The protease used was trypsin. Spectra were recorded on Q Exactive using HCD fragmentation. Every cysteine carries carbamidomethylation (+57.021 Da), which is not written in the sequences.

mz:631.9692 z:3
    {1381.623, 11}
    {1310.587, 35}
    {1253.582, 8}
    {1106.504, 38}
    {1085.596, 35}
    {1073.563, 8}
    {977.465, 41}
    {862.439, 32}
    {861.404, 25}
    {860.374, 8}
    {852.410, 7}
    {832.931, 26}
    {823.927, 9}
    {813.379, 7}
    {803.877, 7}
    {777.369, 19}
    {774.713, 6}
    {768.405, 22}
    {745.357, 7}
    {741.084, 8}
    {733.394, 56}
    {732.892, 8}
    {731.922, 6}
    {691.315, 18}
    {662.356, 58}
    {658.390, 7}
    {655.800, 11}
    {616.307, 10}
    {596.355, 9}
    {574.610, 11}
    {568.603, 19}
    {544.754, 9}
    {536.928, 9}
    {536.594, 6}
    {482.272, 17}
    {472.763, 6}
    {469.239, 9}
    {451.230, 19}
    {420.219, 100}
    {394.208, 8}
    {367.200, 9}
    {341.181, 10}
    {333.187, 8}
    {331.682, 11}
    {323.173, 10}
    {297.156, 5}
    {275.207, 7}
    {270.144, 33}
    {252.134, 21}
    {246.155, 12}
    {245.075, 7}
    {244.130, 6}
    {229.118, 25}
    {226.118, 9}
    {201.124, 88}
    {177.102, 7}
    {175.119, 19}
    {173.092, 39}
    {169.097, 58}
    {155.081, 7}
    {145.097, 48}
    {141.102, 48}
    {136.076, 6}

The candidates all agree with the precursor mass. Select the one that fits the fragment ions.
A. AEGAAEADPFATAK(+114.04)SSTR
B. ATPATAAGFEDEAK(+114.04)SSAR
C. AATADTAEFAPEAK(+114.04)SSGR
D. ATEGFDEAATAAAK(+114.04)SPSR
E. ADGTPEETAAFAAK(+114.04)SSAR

Best fit: B

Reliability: 99%
Assigned peaks:
mz,ion
141.102,PA-CO internal
145.097,a2
155.081,b2-H2O
169.097,PA internal
173.092,b2
175.119,y1
226.118,ATA-H2O internal
244.130,ATA internal
245.075,ED internal
246.155,y2
252.134,b3-H2O
270.144,b3
323.173,b4-H2O
331.682,y5²⁺
333.187,y3
341.181,b4
367.200,y6²⁺
420.219,y4
469.239,PATAAG internal
544.754,y9-H2O²⁺
574.610,y16³⁺
655.800,y11²⁺
662.356,y5
691.315,y12²⁺
733.394,y6
777.369,y14²⁺
803.877,y15-H2O²⁺
852.410,y16-H2O²⁺
861.404,y16²⁺
862.439,y7
977.465,y8
1106.504,y9
1253.582,y10
1310.587,y11
1381.623,y12